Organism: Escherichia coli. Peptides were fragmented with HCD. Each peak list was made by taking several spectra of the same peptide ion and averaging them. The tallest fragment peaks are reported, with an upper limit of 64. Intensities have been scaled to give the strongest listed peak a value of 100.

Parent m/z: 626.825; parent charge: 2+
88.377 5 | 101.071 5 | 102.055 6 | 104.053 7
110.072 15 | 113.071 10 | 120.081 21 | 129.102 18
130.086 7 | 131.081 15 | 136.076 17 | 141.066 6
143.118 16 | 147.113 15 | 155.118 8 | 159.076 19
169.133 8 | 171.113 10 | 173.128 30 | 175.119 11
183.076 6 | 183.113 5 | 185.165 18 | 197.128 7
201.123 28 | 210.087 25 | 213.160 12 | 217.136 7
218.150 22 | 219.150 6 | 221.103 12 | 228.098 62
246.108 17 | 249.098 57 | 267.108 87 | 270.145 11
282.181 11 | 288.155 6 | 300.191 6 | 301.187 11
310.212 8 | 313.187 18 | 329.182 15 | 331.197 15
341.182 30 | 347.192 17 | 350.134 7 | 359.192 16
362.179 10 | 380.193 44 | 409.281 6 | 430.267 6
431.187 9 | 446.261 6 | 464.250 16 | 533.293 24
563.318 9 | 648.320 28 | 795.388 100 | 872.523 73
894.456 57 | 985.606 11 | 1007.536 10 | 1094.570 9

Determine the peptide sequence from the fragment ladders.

Precursor m/z 626.825, charge 2+, neutral mass 1251.635 Da.

The y series is read from the C-terminus and starts from water plus a proton (19.018):
y1 147.113: +128.095 = K
y2 218.150: +71.037 = A
y3 347.192: +129.042 = E
y4 446.261: +99.069 = V
y5 533.293: +87.032 = S
y6 648.320: +115.027 = D
y7 795.388: +147.068 = F
y8 894.456: +99.068 = V
y9 1007.536: +113.080 = L/I
y10 1094.570: +87.034 = S
Step from the last y ion to MH+: 158.07 = a gap (could be A + S, or G + T, in either order)

Stepping through the b ions from the N-terminus, beginning from a proton (1.007):
b2 159.076: +158.069 = a gap (could be A + S, or G + T, in either order)
b3 246.108: +87.032 = S
b4 359.192: +113.084 = L/I

The steps fix (158.069 Da)SLVFDSVEAK, where a mass stands for residues that they leave open. Read L as L or I.

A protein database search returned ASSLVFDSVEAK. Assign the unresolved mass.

The gap of 158.069 is AS, calculated 158.069.
Peptide mass: 1251.635 Da (calculated).

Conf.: 0.99
Peak annotations:
mz,ion
795.388,y7+
228.098,b3-H2O+
894.456,y8+
341.182,b4-H2O+
648.320,y6+
201.123,y2-NH3+
533.293,y5+
218.150,y2+
120.081,imm F
159.076,b2+
185.165,int. LV-CO
129.102,y1-H2O+
246.108,b3+
347.192,y3+
359.192,b4+
147.113,y1+
131.081,a2+
331.197,a4+
329.182,y3-H2O+
213.160,int. LV
270.145,int. SSL-H2O
282.181,int. SLV-H2O
1007.536,y9+
1094.570,y10+
130.086,y1-NH3+
350.134,int. FDS
446.261,y4+
141.066,b2-H2O+
300.191,int. SLV
288.155,int. SSL
219.150,y2+ 13C
102.055,imm E